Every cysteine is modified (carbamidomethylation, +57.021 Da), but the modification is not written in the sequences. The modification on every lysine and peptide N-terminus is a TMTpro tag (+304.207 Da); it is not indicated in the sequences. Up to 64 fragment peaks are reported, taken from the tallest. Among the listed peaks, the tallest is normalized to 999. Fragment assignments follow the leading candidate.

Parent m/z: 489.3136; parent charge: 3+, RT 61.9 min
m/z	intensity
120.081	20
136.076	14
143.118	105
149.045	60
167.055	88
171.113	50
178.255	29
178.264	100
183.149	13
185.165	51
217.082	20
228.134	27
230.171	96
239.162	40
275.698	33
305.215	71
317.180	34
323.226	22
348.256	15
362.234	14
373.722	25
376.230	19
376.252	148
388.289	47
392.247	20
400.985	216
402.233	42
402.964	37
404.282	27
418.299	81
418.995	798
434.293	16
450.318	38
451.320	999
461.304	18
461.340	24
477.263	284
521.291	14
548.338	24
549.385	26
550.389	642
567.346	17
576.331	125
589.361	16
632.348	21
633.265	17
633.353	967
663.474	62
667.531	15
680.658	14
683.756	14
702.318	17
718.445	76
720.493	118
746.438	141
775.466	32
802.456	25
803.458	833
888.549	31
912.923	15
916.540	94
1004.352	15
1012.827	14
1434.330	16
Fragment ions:
143.118: GL-CO internal
171.113: GL internal
228.134: GLG internal
275.698: y2^2+
305.215: cleaved tag
362.234: b1
434.293: y1-NH3
451.320: y1
477.263: b2
548.338: a3
550.389: y2
576.331: b3
633.353: b4
663.474: y3
718.445: a5
720.493: y4
746.438: b5
775.466: a6
803.458: b6
888.549: a7
916.540: b7
Assignment: GDVGLGLVK, probability 99%
Formula: C54[13C]14H118N12[15N]4O18
Calculated mass: 1464.9161 Da
Error: +1.9 ppm
Backbone bonds with an ion: 8 of 8
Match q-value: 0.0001
Source protein: Staphylococcal nuclease domain-containing protein 1 (Snd1, Q78PY7)
Position in protein: 849-857
Neutral mass: 1464.919 Da
Order not shown by the fragments: none

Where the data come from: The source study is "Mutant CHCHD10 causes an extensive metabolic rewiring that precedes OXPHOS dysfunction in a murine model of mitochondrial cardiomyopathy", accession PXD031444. Material from Mus musculus was analysed. Digestion of the proteins employed trypsin. The measurements used Orbitrap Fusion Lumos as the mass spectrometer and HCD for fragmentation.